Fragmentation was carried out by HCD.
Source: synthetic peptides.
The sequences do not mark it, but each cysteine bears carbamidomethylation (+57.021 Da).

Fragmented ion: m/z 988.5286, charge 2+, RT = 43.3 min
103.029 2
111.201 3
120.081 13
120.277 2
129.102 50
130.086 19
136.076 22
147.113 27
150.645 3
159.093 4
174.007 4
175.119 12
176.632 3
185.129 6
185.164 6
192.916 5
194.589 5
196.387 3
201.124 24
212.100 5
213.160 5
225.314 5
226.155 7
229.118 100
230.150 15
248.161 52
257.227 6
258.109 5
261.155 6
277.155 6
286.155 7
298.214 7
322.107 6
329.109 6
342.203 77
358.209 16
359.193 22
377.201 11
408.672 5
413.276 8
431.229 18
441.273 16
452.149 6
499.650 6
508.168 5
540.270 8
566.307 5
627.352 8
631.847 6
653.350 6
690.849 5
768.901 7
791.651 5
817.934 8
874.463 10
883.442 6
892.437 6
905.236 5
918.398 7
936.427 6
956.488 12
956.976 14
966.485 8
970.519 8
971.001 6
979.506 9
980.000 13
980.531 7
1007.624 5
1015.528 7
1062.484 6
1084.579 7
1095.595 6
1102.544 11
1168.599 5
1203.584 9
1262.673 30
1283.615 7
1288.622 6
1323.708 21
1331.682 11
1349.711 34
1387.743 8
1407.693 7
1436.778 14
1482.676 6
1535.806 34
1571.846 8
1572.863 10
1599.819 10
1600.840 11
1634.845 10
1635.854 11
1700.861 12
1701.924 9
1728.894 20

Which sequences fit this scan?
VEIVWSPVRGAELYETK
ID confidence: secure

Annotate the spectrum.
229.118: b2
342.203: b3
248.161: y2
129.102: y1-H2O
1535.806: y13
1349.711: y12
1262.673: y11
147.113: y1
201.124: a2
136.076: immonium Y
359.193: y3-H2O
1323.708: b12
1728.894: b15
130.086: y1-NH3
441.273: b4
230.150: y2-H2O
1436.778: b13
980.000: p-NH3++
1635.854: y14 iso1
1331.682: y12-H2O
377.201: y3
1634.845: y14
874.463: y15++
627.352: b5
540.270: y4
817.934: y14++
413.276: a4
286.155: VW internal
277.155: LY internal
631.847: y11++
892.437: y8-H2O
653.350: y5
185.164: IV-CO internal
258.109: GAE internal
213.160: IV internal
159.093: immonium W

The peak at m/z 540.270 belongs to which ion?
At m/z 540.270: y4, corresponding to the last 4 residues (YETK), charge 1+.

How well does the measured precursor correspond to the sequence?
theoretical_mz=988.5280; error=+0.6 ppm.

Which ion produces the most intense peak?
At m/z 229.118 the ion is b2, which denotes the first 2 residues (VE), charge 1+.